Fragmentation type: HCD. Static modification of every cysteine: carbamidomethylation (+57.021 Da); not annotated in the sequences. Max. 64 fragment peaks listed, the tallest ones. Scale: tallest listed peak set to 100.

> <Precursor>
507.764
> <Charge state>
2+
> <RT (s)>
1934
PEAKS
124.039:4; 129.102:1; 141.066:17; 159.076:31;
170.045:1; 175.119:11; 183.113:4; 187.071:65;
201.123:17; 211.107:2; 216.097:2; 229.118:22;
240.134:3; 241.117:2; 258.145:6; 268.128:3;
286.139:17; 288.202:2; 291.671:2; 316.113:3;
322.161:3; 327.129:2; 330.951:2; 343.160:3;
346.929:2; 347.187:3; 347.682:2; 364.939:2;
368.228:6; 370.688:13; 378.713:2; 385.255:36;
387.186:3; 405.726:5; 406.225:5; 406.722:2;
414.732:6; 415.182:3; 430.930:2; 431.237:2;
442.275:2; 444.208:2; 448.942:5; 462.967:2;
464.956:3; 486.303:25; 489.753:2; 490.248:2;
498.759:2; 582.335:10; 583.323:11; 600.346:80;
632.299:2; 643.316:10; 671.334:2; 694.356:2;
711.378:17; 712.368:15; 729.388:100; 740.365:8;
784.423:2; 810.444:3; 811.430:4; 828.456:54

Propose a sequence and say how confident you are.
GEVENTPLR, probability 0.99

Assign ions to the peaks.
  159.076 a2
  175.119 y1
  187.071 b2
  201.123 int(EV-CO)
  211.107 int(EV-H2O)
  216.097 int(NT)
  229.118 int(EV)
  258.145 a3
  268.128 b3-H2O
  286.139 b3
  288.202 y2
  291.671 y5-H2O^2
  343.160 int(VEN)
  368.228 y3-NH3
  385.255 y3
  387.186 a4
  405.726 y7-H2O^2
  414.732 y7^2
  415.182 b4
  444.208 int(VENT)
  486.303 y4
  498.759 precursor-H2O^2
  582.335 y5-H2O
  583.323 y5-NH3
  600.346 y5
  711.378 y6-H2O
  712.368 y6-NH3
  729.388 y6
  810.444 y7-H2O
  811.430 y7-NH3
  828.456 y7

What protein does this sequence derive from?
Splicing factor ESS-2 homolog (ESS2, Q96DF8), residues 319 to 327.

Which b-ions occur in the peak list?
b2, b3 and b4.

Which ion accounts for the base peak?
Peak at m/z 729.388, assigned y6: the last 6 residues (ENTPLR), charge 1+.